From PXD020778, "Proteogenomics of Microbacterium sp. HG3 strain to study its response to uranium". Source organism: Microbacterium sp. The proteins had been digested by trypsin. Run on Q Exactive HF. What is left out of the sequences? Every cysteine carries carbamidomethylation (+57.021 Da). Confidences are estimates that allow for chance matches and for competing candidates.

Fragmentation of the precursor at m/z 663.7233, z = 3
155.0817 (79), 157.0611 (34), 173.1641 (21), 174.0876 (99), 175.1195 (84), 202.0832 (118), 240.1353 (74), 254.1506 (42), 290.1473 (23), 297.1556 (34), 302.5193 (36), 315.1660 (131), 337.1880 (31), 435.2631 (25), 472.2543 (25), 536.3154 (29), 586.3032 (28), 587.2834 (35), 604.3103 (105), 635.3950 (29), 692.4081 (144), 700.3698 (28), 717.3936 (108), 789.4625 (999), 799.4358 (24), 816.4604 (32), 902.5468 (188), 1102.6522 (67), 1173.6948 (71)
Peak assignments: [(155.0817, "int PG"), (174.0876, "a2"), (175.1195, "y1"), (202.0832, "b2"), (254.1506, "int PGV"), (290.1473, "int FAA"), (297.1556, "b3-H2O"), (315.1660, "b3"), (435.2631, "y3"), (536.3154, "y4"), (586.3032, "b6-H2O"), (587.2834, "b6-NH3"), (604.3103, "b6"), (635.3950, "y5"), (692.4081, "y6"), (700.3698, "b7-NH3"), (717.3936, "b7"), (789.4625, "y7"), (799.4358, "b8-NH3"), (816.4604, "b8"), (902.5468, "y8"), (1102.6522, "y10"), (1173.6948, "y11")]
Match: NSLFAAIVASIIPGVTLFR
Conf.: confident
PTMs: none
Chemical formula: C94H153N23O24
Error: +1.1 ppm
Share of listed intensity explained: 92%
Cleavages seen: 13 of 18
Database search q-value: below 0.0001
Neutral mass: 1988.148 Da
Stretches of unproven order: N1-S2, F4-A6, S10-I11, L17-F18